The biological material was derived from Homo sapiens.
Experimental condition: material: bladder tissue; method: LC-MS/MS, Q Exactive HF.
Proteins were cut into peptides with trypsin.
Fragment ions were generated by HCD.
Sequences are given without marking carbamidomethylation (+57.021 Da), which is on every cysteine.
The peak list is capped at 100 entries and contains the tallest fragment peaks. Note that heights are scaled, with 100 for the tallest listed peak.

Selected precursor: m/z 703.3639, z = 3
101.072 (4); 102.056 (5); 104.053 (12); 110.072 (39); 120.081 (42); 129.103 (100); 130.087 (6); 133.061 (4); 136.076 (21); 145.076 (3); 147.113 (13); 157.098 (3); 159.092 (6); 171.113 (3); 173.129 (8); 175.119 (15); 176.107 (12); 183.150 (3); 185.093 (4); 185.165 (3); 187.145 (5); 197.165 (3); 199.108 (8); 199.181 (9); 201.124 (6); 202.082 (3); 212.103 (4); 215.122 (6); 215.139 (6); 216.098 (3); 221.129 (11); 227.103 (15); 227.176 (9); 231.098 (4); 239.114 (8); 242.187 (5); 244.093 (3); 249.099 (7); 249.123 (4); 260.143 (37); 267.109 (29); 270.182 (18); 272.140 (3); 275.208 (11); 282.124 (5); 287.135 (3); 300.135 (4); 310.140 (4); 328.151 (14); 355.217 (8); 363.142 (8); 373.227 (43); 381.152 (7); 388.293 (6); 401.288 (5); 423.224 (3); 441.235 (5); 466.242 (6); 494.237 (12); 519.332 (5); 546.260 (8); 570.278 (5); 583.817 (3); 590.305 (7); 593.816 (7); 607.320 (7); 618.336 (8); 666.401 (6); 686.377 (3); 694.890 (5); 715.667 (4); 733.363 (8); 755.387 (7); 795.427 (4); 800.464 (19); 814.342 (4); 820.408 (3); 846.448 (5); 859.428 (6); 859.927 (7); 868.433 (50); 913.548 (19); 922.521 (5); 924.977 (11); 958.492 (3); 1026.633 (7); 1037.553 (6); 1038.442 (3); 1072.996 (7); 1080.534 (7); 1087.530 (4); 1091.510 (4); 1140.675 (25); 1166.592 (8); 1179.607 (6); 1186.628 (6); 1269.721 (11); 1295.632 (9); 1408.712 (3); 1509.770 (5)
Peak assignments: 147.113 y1 +K | 275.208 y2 +K | 388.293 y3 +L | 519.332 y4 +M | 666.401 y5 +F | 922.521 y7 +QQ | 1037.553 y8 +D | 1166.592 y9 +E | 1295.632 y10 +E | 1408.712 y11 +L | 1509.770 y12 +T | 755.387 y12^2 | 868.433 y14^2 +PE | 924.977 y15^2 +I | 260.143 b2 +MK | 373.227 b3 +I | 129.103 y1-H2O | 130.087 y1-NH3 | 859.428 y14-H2O^2 | 859.927 y14-NH3^2 | 355.217 b3-H2O | 310.140 int(PET-H2O) | 328.151 int(PET) | 441.235 int(IPET) | 570.278 int(PETLE) | 101.072 imm. Q | 102.056 imm. E | 104.053 imm. M | 120.081 imm. F
Suggested sequence: MKIPETLEEDQQFMLKK
Match confidence: 0.99
Mods: none
Theoretical neutral mass: 2107.0693 Da
Taxon: Homo sapiens
Order not fixed by the main ion series: M1-K2, P4-E5